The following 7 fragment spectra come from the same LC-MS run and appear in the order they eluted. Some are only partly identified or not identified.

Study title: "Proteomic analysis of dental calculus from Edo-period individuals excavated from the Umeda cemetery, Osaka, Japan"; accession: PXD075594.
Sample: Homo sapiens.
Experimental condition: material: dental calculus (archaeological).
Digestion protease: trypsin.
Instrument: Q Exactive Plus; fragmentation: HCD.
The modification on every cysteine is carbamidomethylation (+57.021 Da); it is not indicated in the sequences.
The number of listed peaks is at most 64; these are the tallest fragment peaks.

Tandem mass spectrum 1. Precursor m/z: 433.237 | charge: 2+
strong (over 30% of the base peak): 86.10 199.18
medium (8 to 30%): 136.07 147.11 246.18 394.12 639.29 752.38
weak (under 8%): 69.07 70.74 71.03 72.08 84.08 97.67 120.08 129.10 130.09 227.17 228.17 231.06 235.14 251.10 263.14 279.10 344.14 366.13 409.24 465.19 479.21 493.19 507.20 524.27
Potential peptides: {"LIN(deam)DYVK": "very high, 99%"}
Modified residues: deamidation on N3
Monoisotopic mass: 864.4593 Da
Backbone bonds with an ion: 6 of 6
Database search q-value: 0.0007
Assignments: 86.10 (L/I immonium); 199.18 (a2); 639.29 (y5); 136.07 (Y immonium); 394.12 (int N(deam)DY); 147.11 (y1); 246.18 (y2); 752.38 (y6); 409.24 (y3); 524.27 (y4); 129.10 (y1-H2O); 130.09 (y1-NH3); 344.14 (int IN(deam)D); 227.17 (b2); 84.08 (K-NH3 immonium); 231.06 (int N(deam)D); 72.08 (V immonium); 493.19 (int N(deam)DYV); 507.20 (int IN(deam)DY); 279.10 (int DY); 235.14 (int YV-CO); 228.17 (y2-H2O); 263.14 (int YV); 251.10 (int DY-CO)

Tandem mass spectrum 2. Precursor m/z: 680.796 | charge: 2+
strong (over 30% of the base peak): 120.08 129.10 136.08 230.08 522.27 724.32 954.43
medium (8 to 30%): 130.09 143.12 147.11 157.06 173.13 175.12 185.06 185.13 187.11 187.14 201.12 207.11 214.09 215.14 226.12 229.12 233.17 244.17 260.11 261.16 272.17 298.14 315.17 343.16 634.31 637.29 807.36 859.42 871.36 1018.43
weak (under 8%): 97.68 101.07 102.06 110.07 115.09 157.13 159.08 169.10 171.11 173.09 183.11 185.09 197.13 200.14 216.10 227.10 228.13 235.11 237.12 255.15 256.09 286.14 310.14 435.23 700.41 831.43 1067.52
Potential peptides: {"NN(deam)IFM(ox)SN(deam)SYPR": "low, 60%", "N(deam)NIFM(ox)SN(deam)SYPR": "low, 40%"}
Assignments, assuming the first: 230.08 (b2); 522.27 (y4); 120.08 (F immonium); 954.43 (y8-CH4SO); 724.32 (y6); 136.08 (Y immonium); 1018.43 (y8); 807.36 (y7-CH4SO); 871.36 (y7); 201.12 (int N(deam)I-CO); 175.12 (y1); 272.17 (y2); 343.16 (b3); 637.29 (y5); 315.17 (a3); 229.12 (int N(deam)I); 233.17 (int IF-CO); 261.16 (int IF); 255.15 (y2-NH3); 1067.52 (y9-CH4SO); 435.23 (y3)

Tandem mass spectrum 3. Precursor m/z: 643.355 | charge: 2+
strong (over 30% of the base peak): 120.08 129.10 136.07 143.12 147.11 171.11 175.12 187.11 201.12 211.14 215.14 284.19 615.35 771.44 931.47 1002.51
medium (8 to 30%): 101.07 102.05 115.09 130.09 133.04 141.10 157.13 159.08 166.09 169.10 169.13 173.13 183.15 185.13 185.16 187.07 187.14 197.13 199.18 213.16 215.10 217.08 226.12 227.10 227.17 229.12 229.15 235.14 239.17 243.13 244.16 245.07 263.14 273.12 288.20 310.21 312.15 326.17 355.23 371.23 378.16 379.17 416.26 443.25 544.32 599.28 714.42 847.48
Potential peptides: {"GLLACGVAQGALR": "very high, 99%"}
Modified residues: only the fixed ones
Monoisotopic mass: 1284.6972 Da
Backbone bonds with an ion: 10 of 12
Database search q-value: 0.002
Cleavage: one end was not made by the enzyme
Assignments: 931.47 (y9); 771.44 (y8); 615.35 (y6); 1002.51 (y10); 284.19 (b3); 175.12 (y1); 171.11 (b2); 143.12 (a2); 416.26 (y4); 714.42 (y7); 544.32 (y5); 288.20 (y2); 101.07 (Q immonium); 355.23 (b4); 133.04 (C(cam) immonium)

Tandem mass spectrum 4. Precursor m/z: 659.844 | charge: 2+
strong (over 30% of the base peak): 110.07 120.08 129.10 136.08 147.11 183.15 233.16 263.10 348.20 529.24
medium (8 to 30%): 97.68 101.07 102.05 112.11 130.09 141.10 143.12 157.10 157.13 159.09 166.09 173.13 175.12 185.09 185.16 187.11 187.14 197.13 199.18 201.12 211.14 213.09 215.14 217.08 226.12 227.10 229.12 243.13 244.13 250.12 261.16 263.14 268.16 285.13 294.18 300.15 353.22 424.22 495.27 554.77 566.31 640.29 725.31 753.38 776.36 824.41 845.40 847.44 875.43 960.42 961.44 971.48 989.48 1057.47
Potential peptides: {"(+26)-ALHFAISEYNK": "high, 85%"}
Modified residues: an acetaldehyde adduct on the N-terminus
Monoisotopic mass: 1317.6717 Da
Backbone bonds with an ion: 8 of 10
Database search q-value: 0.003
Assignments: 136.08 (Y immonium); 129.10 (y1-H2O); 120.08 (F immonium); 110.07 (H immonium); 147.11 (y1); 348.20 (b3); 183.15 (a2); 971.48 (y8); 554.77 (y9++); 130.09 (y1-NH3); 201.12 (int IS); 261.16 (y2); 824.41 (y7); 102.05 (E immonium); 424.22 (y3); 566.31 (b5); 173.13 (int IS-CO); 495.27 (b4); 285.13 (int HF); 640.29 (y5); 244.13 (y2-NH3); 753.38 (y6); 217.08 (int SE); 211.14 (b2)

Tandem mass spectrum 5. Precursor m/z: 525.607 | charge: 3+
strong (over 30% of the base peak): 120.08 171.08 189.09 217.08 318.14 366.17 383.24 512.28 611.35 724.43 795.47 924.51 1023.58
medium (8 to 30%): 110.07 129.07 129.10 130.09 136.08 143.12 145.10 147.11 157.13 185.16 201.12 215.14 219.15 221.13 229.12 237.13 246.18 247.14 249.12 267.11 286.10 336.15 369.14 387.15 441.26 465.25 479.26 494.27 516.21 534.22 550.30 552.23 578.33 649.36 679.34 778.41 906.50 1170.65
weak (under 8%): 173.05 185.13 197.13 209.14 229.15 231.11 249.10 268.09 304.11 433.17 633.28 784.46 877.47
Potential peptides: {"TN(deam)STFVQ(deam)ALVEHVK": "very high, 98%"}
Modified residues: deamidation on N2 and deamidation on Q7
Monoisotopic mass: 1573.7988 Da
Backbone bonds with an ion: 12 of 13
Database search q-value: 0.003
Assignments: 120.08 (F immonium); 924.51 (y8); 611.35 (y5); 217.08 (b2); 189.09 (a2); 795.47 (y7); 512.28 (y4); 724.43 (y6); 383.24 (y3); 318.14 (int STF-H2O); 366.17 (int VEH); 1023.58 (y9); 219.15 (int FV-CO); 286.10 (b3-H2O); 147.11 (y1); 221.13 (int TF-CO); 237.13 (int HV); 247.14 (int FV); 534.22 (b5-H2O); 906.50 (y8-H2O); 129.10 (y1-H2O); 249.12 (int TF); 201.12 (int VQ(deam)-CO); 110.07 (H immonium); 229.12 (int VQ(deam)); 387.15 (b4-H2O); 267.11 (int EH); 336.15 (int STF); 494.27 (y4-H2O); 246.18 (y2); 130.09 (y1-NH3); 157.13 (int AL-CO); 465.25 (int VEHV); 479.26 (int LVEH); 1170.65 (y10); 552.23 (b5); 231.11 (int TF-H2O); 229.15 (y2-NH3); 304.11 (b3); 185.13 (int AL); 633.28 (b6-H2O); 249.10 (int EH-H2O); 209.14 (int HV-CO)

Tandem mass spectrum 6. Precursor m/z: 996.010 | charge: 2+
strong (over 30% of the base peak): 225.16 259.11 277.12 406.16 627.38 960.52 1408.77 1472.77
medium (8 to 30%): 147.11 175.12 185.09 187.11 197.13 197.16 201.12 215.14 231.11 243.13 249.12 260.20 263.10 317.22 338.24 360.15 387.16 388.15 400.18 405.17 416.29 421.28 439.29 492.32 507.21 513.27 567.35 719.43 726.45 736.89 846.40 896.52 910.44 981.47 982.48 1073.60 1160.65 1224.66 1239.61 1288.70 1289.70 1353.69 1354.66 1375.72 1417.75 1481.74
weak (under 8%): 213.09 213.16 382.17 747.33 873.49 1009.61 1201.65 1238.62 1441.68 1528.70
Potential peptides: {"EFQ(deam)LPSSQISM(ox)VPNVGLK": "very high, 98%"}
Modified residues: deamidation on Q3 and oxidation on M11
Monoisotopic mass: 1990.0081 Da
Backbone bonds with an ion: 15 of 17
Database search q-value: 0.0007
Assignments: 627.38 (y6); 1472.77 (y14); 406.16 (b3); 259.11 (b2-H2O); 960.52 (y9); 1408.77 (y14-CH4SO); 277.12 (b2); 388.15 (b3-H2O); 249.12 (a2); 736.89 (y14++); 400.18 (int PSSQ); 317.22 (y3); 896.52 (y9-CH4SO); 726.45 (y7); 1073.60 (y10); 243.13 (int Q(deam)L); 513.27 (int PSSQI); 147.11 (y1); 215.14 (int Q(deam)L-CO); 201.12 (int IS); 1289.70 (y12 13C); 416.29 (y4); 197.13 (int VP); 260.20 (y2); 1375.72 (y13); 185.09 (int PS); 1288.70 (y12); 873.49 (y8); 1201.65 (y11)

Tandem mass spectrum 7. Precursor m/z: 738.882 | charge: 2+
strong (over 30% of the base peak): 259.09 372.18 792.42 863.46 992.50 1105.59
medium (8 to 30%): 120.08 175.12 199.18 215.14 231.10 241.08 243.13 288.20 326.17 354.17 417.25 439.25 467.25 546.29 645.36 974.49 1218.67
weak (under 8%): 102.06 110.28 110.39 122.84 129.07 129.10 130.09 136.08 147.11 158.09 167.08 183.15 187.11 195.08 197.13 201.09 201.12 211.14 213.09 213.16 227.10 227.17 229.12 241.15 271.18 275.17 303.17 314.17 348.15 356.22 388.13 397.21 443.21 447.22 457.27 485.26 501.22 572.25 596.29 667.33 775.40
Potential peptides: {"EEIIEAFVQ(deam)ELR": "very high, 99%"}
Modified residues: deamidation on Q9
Monoisotopic mass: 1475.7508 Da
Backbone bonds with an ion: 10 of 11
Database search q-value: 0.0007
Assignments: 992.50 (y8); 259.09 (b2); 863.46 (y7); 1105.59 (y9); 792.42 (y6); 372.18 (b3); 645.36 (y5); 231.10 (a2); 354.17 (b3-H2O); 241.08 (b2-H2O); 288.20 (y2); 1218.67 (y10); 243.13 (int EI); 175.12 (y1); 546.29 (y4); 120.08 (F immonium); 199.18 (int II-CO); 974.49 (y8-H2O); 417.25 (y3); 467.25 (b4-H2O); 215.14 (int EI-CO); 227.17 (int II); 314.17 (int IEA); 102.06 (a1); 356.22 (int EII); 596.29 (b5-H2O); 485.26 (b4); 201.12 (int VQ(deam)-CO); 229.12 (int VQ(deam)); 201.09 (int EA); 667.33 (b6-H2O); 457.27 (a4); 271.18 (y2-NH3); 158.09 (y1-NH3); 447.22 (int EAFV); 348.15 (int EAF)